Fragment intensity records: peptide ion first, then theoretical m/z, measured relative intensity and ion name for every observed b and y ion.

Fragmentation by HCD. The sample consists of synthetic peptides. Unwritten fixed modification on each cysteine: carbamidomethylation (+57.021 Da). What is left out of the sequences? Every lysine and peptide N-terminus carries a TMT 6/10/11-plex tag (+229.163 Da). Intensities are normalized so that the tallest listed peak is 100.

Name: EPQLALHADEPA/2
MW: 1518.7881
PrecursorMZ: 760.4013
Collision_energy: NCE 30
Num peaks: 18
187.108 27 y2
316.150 2 y3
359.213 23 b1
509.798 40 b7^2+
545.316 24 b8^2+
584.324 6 b3
602.830 70 b9^2+
639.273 11 y6
667.351 100 b10^2+
697.408 10 b4
715.878 7 b11^2+
768.445 31 b5
881.529 51 b6
1018.588 6 b7
1089.625 1 b8
1161.590 4 y11
1204.652 4 b9
1333.695 5 b10

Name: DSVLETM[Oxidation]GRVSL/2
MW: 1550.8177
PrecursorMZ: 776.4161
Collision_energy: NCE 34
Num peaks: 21
132.102 5 y1
219.134 25 y2
318.202 7 y3
345.197 100 b1
432.229 55 b2
474.303 5 y4
531.298 82 b3
617.819 16 b9^2+
644.382 89 b4
667.353 5 b10^2+
678.360 2 y6
710.869 8 b11^2+
773.424 69 b5
779.408 8 y7
874.472 23 b6
908.451 3 y8
1021.507 6 b7
1078.529 1 b8
1120.603 2 y10
1207.635 5 y11
1333.698 20 b10

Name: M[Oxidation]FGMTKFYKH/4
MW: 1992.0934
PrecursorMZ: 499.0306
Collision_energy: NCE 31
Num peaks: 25
156.077 100 y1
257.171 11 y2^2+
338.703 14 y3^2+
377.206 12 b1
394.246 4 y5^3+
412.237 14 y4^2+
427.929 5 y6^3+
471.609 3 y7^3+
490.616 3 y8^3+
513.335 67 y2
524.274 6 b2
539.639 7 y9^3+
581.295 23 b3
585.824 42 b6^2+
590.866 17 y5^2+
613.349 99 b9^3+
641.390 26 y6^2+
659.359 17 b7^2+
676.398 16 y3
706.910 5 y7^2+
712.336 6 b4
735.421 4 y8^2+
740.890 3 b8^2+
808.955 7 y9^2+
823.466 7 y4